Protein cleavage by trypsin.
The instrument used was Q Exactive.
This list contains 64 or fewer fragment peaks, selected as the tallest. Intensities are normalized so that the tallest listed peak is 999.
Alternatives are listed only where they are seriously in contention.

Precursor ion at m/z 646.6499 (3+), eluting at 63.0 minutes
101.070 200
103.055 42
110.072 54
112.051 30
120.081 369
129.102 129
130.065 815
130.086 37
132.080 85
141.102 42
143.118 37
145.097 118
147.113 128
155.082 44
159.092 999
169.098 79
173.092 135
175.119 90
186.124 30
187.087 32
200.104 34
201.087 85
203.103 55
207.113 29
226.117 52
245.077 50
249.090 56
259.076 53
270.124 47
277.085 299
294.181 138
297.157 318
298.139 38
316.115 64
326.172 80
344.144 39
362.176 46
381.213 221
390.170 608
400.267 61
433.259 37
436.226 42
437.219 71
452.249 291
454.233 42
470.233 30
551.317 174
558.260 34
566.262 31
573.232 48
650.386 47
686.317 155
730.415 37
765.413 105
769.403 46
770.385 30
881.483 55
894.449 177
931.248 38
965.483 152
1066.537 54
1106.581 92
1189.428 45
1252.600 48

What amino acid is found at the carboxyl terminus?
Lysine, symbol K.

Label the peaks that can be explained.
147.11: y1 | 294.18: y2 | 381.21: y3 | 452.25: y4 | 551.32: y5 | 650.39: y6 | 765.41: y7 | 894.45: y8 | 965.48: y9 | 1066.54: y10 | 277.09: b2 | 390.17: b3 | 558.26: b5 | 686.32: b6 | 129.10: y1-H2O | 130.09: y1-NH3 | 259.08: b2-H2O | 326.17: b3-CH4SO | 249.09: a2 | 362.18: a3 | 141.10: int. PA-CO | 145.10: int. TA-CO | 155.08: int. TA-H2O | 169.10: int. PA | 173.09: int. TA | 200.10: int. AQ | 201.09: int. AE | 245.08: int. ED | 297.16: int. PAQ | 316.12: int. AED | 344.14: int. EDV | 101.07: imm(Q) | 120.08: imm(F) | 159.09: imm(W)

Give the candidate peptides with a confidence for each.
- M(+15.99)EIPAQWTAEDVVASFK (0.99)

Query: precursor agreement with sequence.
The calculated m/z comes out at 646.6486, for an error of +2.0 ppm.

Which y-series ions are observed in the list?
y1, y2, y3, y4, y5, y6, y7, y8, y9 and y10.